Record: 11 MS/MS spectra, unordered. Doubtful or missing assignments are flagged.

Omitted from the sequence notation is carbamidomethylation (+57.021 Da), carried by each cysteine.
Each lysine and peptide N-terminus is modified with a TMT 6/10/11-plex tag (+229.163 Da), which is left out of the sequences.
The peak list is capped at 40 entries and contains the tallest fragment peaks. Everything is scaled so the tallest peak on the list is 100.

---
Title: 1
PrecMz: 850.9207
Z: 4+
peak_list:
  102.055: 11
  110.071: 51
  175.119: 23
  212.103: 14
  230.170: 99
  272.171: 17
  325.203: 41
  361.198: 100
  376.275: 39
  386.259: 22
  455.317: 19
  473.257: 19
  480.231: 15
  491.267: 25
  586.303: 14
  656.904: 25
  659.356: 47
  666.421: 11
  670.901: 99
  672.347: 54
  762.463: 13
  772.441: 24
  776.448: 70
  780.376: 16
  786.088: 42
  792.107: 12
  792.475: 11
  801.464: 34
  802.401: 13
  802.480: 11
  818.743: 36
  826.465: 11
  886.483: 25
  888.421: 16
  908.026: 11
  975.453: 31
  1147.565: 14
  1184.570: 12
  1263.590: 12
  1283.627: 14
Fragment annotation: imm E 102.055, y1 175.119, internal NP 212.103, tag ion 230.170, y2 361.198, internal PK 455.317, b3-18 473.257, b3 491.267, b5 659.356, b9(2+) 670.901, y5 672.347, b6 772.441, b11(2+) 776.448, b7 886.483, y7 888.421, y8 975.453
Candidate: SSSPALNPKPNPPS[+79.9663]PEDTASSEPVDWR
Conf.: 70%
Close rivals: SSSPALNPKPNPPSPEDT[+79.9663]ASSEPVDWR (20%)
Precursor neutral mass: 3399.654 Da

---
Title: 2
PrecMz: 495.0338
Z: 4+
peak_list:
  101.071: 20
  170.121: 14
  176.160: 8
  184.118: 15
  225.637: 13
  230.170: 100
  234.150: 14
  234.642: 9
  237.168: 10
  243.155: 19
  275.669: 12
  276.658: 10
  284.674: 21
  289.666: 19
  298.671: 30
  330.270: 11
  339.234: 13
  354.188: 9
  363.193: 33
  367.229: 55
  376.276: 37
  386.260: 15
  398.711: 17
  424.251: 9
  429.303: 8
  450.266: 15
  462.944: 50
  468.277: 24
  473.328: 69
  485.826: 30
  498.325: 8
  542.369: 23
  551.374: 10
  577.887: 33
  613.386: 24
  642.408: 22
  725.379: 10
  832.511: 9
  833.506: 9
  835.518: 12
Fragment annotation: imm Q 101.071, b1(2+) 184.118, b2-18(2+) 225.637, tag ion 230.170, b2(2+) 234.642, y2(2+) 237.168, b3-18(2+) 289.666, b3(2+) 298.671, a1 339.234, b4-18(2+) 354.188, b4(2+) 363.193, b1 367.229, y1 376.276, b5(2+) 398.711, internal KA 429.303, b2-18 450.266, b2 468.277, y2 473.328, y5-98(2+) 485.826, y6-98(2+) 542.369, y7-98(2+) 577.887, y4-98 613.386, y8-98(2+) 642.408, b4 725.379
Candidate: HTQEALKAS[+79.9663]PK
Conf.: 99%
Molecular formula: C76[13C]12H149N19[15N]3O26P
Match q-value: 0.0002
Precursor neutral mass: 1976.106 Da

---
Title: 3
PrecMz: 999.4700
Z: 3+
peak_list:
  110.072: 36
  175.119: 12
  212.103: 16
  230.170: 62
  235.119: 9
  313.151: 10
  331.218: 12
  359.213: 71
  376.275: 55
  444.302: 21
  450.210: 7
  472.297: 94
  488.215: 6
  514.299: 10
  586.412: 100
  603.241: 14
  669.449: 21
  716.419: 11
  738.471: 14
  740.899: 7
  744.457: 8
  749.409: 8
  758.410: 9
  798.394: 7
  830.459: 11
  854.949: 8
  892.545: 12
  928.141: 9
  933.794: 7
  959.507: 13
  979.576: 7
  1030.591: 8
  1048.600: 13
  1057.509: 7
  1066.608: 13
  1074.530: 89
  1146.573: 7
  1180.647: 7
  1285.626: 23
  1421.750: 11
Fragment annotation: imm H 110.072, internal PN 212.103, tag ion 230.170, internal PNT 313.151, a1 331.218, b1 359.213, y1 376.275, a2 444.302, internal PNTH 450.210, b2 472.297, internal PFNE 488.215, y3 586.412, internal PFNED 603.241, y4-98 669.449, b4 716.419, y4-18 749.409, b5 830.459, b6 959.507, b7-17 1057.509, b7 1074.530, b9 1285.626
Candidate: EIPFNEDPNPNTHS[+79.9663]SGPST[+79.9663]PLK
Conf.: 30%
Close rivals: EIPFNEDPNPNTHSS[+79.9663]GPST[+79.9663]PLK (25%); EIPFNEDPNPNTHSSGPS[+79.9663]T[+79.9663]PLK (20%); EIPFNEDPNPNT[+79.9663]HSSGPST[+79.9663]PLK (5%)
Precursor neutral mass: 2995.388 Da

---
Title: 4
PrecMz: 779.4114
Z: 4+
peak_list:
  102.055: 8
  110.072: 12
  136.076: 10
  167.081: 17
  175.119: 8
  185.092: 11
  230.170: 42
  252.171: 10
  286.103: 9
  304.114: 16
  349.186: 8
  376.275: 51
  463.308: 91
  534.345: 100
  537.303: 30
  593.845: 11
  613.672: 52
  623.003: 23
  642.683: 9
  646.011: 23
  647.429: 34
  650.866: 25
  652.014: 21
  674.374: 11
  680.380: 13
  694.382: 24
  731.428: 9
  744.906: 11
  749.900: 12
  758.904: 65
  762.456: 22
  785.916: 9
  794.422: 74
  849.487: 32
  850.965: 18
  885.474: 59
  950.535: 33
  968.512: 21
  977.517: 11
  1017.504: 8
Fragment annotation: imm E 102.055, internal PS-18 167.081, internal PS 185.092, tag ion 230.170, internal TSD-18 286.103, internal TSD 304.114, y1 376.275, y2 463.308, y3 534.345, b5(2+) 537.303, b6(2+) 593.845, y4 647.429, b7(2+) 650.866, b8(2+) 694.382, b9-18(2+) 749.900, b9(2+) 758.904, y5 762.456, b10-17(2+) 785.916, b10(2+) 794.422, y6 849.487, b11(2+) 850.965, b12-98(2+) 885.474, y7 950.535, b14-98(2+) 977.517, b14-18(2+) 1017.504
Candidate: NKQEDLNSEALS[+79.9663]PSITSDLASK
Conf.: 95%
Molecular formula: C121[13C]12H224N30[15N]3O49P
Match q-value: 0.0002
Precursor neutral mass: 3113.616 Da

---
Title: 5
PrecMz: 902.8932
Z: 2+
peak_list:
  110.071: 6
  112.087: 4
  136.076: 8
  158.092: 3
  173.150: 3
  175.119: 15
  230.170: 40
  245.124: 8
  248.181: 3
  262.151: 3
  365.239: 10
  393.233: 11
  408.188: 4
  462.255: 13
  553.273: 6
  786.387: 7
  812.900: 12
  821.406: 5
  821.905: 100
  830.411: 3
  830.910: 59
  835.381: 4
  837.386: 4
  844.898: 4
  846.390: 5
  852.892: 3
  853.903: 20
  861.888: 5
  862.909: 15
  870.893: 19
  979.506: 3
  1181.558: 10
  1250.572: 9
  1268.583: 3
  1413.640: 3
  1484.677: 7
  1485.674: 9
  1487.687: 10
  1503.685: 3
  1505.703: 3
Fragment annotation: imm R-17 112.087, imm Y 136.076, y1-17 158.092, y1 175.119, tag ion 230.170, y2-17 245.124, y2 262.151, a1 365.239, b1 393.233, y3-17 408.188, b2-98 462.255, y5 553.273, y8-64 837.386, parent-98(2+) 853.903, parent-64(2+) 870.893, y12-64 1181.558
Candidate: YS[+79.9663]GSSLSNM[+15.9949]GAYSR
Conf.: 55%
Close rivals: YSGS[+79.9663]SLSNM[+15.9949]GAYSR (15%); YSGSS[+79.9663]LSNM[+15.9949]GAYSR (10%); YSGSSLS[+79.9663]NM[+15.9949]GAYSR (10%)
Precursor neutral mass: 1803.772 Da

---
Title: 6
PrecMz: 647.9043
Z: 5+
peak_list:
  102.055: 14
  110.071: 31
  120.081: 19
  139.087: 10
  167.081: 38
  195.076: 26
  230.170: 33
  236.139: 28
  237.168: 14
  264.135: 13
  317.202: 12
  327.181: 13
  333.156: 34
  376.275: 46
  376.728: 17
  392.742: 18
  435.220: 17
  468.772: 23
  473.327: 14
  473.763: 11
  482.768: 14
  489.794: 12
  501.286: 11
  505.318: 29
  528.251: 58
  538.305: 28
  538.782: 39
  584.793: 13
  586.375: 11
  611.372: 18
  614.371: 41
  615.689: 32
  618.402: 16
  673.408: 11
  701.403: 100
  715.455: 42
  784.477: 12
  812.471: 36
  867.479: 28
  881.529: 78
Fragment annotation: imm E 102.055, imm H 110.071, imm F 120.081, tag ion 230.170, y2(2+) 237.168, b4(2+) 327.181, y1 376.275, b6(2+) 435.220, y2 473.327, b8(2+) 528.251, b9(2+) 584.793
Candidate: TAHNSEADLEESFNEHELEPSS[+79.9663]PK
Conf.: 40%
Close rivals: TAHNSEADLEES[+79.9663]FNEHELEPSSPK (35%); TAHNSEADLEESFNEHELEPS[+79.9663]SPK (10%)
Precursor neutral mass: 3234.485 Da

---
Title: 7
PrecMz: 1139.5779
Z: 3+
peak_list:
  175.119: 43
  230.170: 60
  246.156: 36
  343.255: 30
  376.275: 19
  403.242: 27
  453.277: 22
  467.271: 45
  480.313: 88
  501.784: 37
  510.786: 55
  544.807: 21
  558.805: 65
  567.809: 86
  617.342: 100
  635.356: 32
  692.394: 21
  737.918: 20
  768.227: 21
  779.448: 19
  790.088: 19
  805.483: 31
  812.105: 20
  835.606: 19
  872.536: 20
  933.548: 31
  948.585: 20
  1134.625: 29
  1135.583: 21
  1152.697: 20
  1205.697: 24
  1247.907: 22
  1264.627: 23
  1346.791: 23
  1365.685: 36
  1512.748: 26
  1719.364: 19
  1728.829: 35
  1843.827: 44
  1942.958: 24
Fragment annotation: y1 175.119, tag ion 230.170, y2 246.156, b1 343.255, b5(2+) 403.242, b6(2+) 467.271, b2 480.313, b7-18(2+) 501.784, b7(2+) 510.786, b8-18(2+) 558.805, b8(2+) 567.809, b9(2+) 617.342, y5 635.356, b4 692.394, b11(2+) 737.918, b5 805.483, b6 933.548, b8 1134.625, y9 1135.583, y10 1264.627, y12 1512.748, y14 1728.829, y15 1843.827
Candidate: LHPDLQSNVLQVDSEFTEEEIEFLEAR
Conf.: 99%
Molecular formula: C148[13C]4H235N36[15N]O52
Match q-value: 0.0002
Precursor neutral mass: 3415.712 Da

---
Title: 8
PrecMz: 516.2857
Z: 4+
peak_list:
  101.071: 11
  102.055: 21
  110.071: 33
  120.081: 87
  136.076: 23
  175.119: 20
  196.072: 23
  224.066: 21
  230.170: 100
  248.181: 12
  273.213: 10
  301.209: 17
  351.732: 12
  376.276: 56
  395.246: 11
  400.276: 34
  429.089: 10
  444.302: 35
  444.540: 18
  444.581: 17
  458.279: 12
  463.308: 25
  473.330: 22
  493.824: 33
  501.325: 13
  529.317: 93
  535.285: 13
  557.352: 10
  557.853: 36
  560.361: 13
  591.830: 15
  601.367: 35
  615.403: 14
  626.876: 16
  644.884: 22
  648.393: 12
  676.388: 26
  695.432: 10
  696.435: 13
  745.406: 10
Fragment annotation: imm E 102.055, imm F 120.081, tag ion 230.170, a1 273.213, b1 301.209, y1 376.276, b2 400.276, y2 463.308, y5-98(2+) 493.824, a3 501.325, b3 529.317, y7-98(2+) 557.853, y3 560.361, y8-98(2+) 601.367, y9-98(2+) 644.884, a4 648.393, b4 676.388, b5-18 745.406
Candidate: AVEFSSGAKS[+79.9663]PSK
Conf.: 99%
Molecular formula: C80[13C]12H152N18[15N]3O29P
Precursor neutral mass: 2061.114 Da

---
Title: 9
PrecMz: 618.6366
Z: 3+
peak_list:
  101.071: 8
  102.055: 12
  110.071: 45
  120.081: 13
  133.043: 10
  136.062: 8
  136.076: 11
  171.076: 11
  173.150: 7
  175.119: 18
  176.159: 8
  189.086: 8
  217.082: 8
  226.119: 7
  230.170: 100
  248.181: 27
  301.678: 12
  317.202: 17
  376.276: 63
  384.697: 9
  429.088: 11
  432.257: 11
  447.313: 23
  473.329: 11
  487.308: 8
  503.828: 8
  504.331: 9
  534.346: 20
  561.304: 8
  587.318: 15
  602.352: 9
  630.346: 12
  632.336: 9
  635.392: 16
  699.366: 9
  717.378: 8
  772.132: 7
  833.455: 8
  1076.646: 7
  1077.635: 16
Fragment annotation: imm E 102.055, imm F 120.081, tag ion 230.170, b1 317.202, y1 376.276, y2 447.313, y3 534.346, b4-98 630.346, y4 635.392, b5-98 717.378, y6-18 833.455
Candidate: SPS[+79.9663]FSSTSETSAK
Conf.: 35%
Close rivals: SPSFSSTS[+79.9663]ETSAK (25%); SPSFS[+79.9663]STSETSAK (20%); SPSFSS[+79.9663]TSETSAK (10%)
Precursor neutral mass: 1852.888 Da

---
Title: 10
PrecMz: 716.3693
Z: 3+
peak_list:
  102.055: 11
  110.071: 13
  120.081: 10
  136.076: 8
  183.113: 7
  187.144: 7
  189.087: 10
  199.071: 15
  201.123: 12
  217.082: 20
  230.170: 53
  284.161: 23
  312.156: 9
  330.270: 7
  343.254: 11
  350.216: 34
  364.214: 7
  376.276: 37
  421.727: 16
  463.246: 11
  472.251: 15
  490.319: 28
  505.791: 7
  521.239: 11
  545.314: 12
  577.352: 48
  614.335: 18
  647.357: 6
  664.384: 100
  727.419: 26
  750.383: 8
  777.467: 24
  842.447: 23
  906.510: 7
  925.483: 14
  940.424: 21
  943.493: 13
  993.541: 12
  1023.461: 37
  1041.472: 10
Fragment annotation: imm E 102.055, internal LS-18 183.113, internal DT-28 189.087, internal DT-18 199.071, internal LS 201.123, internal DT 217.082, tag ion 230.170, b1 343.254, y1 376.276, y2 490.319, b3 545.314, y3 577.352, b4-98 614.335, y4-17 647.357, y4 664.384, b5-98 727.419, y5 777.467, b6-98 842.447, y6 906.510, b6 940.424, b7-98 943.493, y7 993.541, b7-18 1023.461, b7 1041.472
Candidate: LSDS[+79.9663]LDTLSEISSNK
Conf.: 98%
Molecular formula: C82[13C]8H154N19[15N]2O36P
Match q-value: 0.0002
Precursor neutral mass: 2146.086 Da

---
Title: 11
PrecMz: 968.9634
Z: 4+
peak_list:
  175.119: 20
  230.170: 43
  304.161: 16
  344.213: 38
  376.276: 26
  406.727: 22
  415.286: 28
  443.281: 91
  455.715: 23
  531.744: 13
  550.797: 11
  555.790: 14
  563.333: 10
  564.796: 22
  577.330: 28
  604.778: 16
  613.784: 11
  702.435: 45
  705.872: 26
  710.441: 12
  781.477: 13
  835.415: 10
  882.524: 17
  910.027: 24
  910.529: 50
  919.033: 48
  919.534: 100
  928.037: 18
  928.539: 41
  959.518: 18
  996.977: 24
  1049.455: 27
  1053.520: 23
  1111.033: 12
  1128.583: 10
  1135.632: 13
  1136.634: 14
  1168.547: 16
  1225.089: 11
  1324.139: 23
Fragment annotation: y1 175.119, tag ion 230.170, y2 304.161, b5-98(2+) 406.727, b5(2+) 455.715, b8-98(2+) 564.796, b8-18(2+) 604.778, b8(2+) 613.784, b13-98(2+) 835.415, y15(2+) 996.977, y9 1049.455, y16(2+) 1053.520, y17(2+) 1111.033, b8-98 1128.583, y18(2+) 1168.547, y19(2+) 1225.089, y21(2+) 1324.139
Candidate: RIS[+79.9663]EDSTQPTLDDISQNQEKPSETAMEER
Conf.: 90%
Molecular formula: C150[13C]8H261N42[15N]2O64PS
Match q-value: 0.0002
Precursor neutral mass: 3871.824 Da

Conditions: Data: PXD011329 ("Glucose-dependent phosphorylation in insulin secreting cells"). This sample is of Rattus norvegicus origin. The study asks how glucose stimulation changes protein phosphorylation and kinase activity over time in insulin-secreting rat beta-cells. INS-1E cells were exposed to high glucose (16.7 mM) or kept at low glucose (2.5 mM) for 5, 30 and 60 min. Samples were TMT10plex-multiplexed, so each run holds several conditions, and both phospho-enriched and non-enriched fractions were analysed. Protease used: trypsin. Acquired on LTQ Orbitrap Elite.